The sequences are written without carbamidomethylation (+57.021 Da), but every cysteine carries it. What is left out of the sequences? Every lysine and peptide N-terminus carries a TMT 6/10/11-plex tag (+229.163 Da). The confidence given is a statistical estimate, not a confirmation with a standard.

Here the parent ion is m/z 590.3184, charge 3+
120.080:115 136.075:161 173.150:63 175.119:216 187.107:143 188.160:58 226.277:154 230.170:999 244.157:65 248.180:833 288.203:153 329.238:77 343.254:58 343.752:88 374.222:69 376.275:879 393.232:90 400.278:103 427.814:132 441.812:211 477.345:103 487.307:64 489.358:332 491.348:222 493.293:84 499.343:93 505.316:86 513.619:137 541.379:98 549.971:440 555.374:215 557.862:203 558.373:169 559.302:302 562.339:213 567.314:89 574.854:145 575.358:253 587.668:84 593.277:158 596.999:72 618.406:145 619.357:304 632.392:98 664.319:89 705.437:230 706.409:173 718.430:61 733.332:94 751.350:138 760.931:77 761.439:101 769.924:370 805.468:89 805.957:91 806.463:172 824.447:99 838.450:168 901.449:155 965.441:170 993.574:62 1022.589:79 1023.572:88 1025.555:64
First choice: SM[Oxidation]EASVDVSELK (confident)
Formula: C69[13C]8H131N15[15N]2O27S
Precursor mass error: +0.2 ppm
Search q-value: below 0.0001
Protein: Protein AHNAK2 (AHNAK2, Q8IVF2)
Location: 4151-4162
Taxon: Homo sapiens
Stretches of unproven order: S1-E3, V6-D7
Annotated peaks: 230.17: cleaved tag; 376.28: y1; 489.36: y2; 705.44: y4; 965.44: b7; 593.28: b3; 901.45: b7-CH4SO; 618.41: y3; 751.35: b5; 733.33: b5-H2O; 664.32: b4

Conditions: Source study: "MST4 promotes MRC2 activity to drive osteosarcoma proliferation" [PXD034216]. Species: Homo sapiens. Sample details: strain: SaOS-2; material: osteosarcoma cells; tmt mix: MST4 overexpression and empty vector control, three replicates each. Protein cleavage by trypsin. The measurements used Orbitrap Fusion as the mass spectrometer and HCD for fragmentation.